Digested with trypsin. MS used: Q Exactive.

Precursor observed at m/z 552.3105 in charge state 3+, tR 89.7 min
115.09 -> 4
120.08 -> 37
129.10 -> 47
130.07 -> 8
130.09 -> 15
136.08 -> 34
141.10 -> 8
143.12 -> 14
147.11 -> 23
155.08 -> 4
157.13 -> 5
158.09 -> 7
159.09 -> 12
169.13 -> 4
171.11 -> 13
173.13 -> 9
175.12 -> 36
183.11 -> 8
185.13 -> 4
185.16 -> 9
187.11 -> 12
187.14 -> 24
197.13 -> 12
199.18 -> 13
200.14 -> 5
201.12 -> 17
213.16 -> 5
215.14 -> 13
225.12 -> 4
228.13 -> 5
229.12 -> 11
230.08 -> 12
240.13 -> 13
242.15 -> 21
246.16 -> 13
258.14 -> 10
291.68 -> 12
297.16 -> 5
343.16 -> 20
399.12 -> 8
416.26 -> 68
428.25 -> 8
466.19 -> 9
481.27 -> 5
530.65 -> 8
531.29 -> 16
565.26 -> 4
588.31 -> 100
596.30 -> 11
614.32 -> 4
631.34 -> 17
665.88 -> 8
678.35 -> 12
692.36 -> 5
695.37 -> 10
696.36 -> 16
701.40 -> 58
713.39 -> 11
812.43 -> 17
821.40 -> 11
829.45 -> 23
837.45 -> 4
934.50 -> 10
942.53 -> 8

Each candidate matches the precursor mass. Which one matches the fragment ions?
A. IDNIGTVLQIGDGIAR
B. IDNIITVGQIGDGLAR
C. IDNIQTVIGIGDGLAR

The answer is A. Matched ions (b and y): 12 for A, 9 for B and 8 for C.

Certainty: firm, 99%
Peak assignments: 143.12 [int IG-CO] | 157.13 [int IA-CO] | 158.09 [y1-NH3] | 171.11 [int IG] | 175.12 [y1] | 185.13 [int IA] | 185.16 [int VL-CO] | 200.14 [int NI-CO] | 201.12 [a2] | 213.16 [int VL] | 228.13 [int NI] | 229.12 [b2] | 230.08 [int DN] | 240.13 [int GTV-H2O] | 242.15 [int LQ] | 246.16 [y2] | 258.14 [int GTV] | 343.16 [b3] | 416.26 [y4] | 531.29 [y5] | 588.31 [y6] | 596.30 [b6-H2O] | 614.32 [b6] | 695.37 [b7-H2O] | 696.36 [b7-NH3] | 701.40 [y7] | 713.39 [b7] | 812.43 [y8-NH3] | 829.45 [y8] | 942.53 [y9]